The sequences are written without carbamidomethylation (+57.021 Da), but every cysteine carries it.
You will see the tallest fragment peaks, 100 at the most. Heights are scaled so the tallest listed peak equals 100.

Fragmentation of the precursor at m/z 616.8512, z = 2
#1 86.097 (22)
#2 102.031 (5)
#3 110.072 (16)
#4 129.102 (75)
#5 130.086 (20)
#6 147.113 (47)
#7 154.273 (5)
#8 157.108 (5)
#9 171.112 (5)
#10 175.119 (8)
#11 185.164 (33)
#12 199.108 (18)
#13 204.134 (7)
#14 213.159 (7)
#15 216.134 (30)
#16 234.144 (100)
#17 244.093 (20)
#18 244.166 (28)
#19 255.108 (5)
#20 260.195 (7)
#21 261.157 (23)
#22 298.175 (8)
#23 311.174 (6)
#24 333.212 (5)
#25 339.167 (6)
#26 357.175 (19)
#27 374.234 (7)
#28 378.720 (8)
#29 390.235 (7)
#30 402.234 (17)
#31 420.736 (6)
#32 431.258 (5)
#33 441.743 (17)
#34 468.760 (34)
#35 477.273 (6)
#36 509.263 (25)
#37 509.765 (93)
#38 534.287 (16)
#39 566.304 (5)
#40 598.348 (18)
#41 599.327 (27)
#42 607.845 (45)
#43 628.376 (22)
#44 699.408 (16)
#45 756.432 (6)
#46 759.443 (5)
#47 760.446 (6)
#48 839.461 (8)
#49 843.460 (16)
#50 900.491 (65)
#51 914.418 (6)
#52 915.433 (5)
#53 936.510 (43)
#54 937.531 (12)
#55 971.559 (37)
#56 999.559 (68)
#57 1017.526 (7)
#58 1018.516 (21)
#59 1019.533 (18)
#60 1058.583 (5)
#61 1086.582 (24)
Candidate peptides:
  RLASTVAGSGVSK (99%)
Elemental formula: C51H93N17O18
Share of listed intensity explained: 53%
Cleavages seen: 7 of 12
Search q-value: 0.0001
Neutral mass: 1231.688 Da
Annotation: imm(L/I) = 86.097, y1-H2O = 129.102, y1-NH3 = 130.086, y1 = 147.113, int VA = 171.112, y2-H2O = 216.134, y2 = 234.144, y3 = 333.212, b8 2+ = 378.720, y4 = 390.235, b10-H2O 2+ = 441.743, y5 = 477.273, y6 = 534.287, prec-H2O 2+ = 607.845, b6 = 628.376, b7 = 699.408, b8 = 756.432, b9 = 843.460, b10 = 900.491, a11 = 971.559, b11 = 999.559, y12-H2O = 1058.583, b12 = 1086.582

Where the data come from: Sample species: Nasonia vitripennis. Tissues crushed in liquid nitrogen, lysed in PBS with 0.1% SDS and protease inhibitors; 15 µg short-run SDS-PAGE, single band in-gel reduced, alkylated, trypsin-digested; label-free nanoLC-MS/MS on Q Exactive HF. The enzyme used for digestion was trypsin. The instrument used was Q Exactive HF.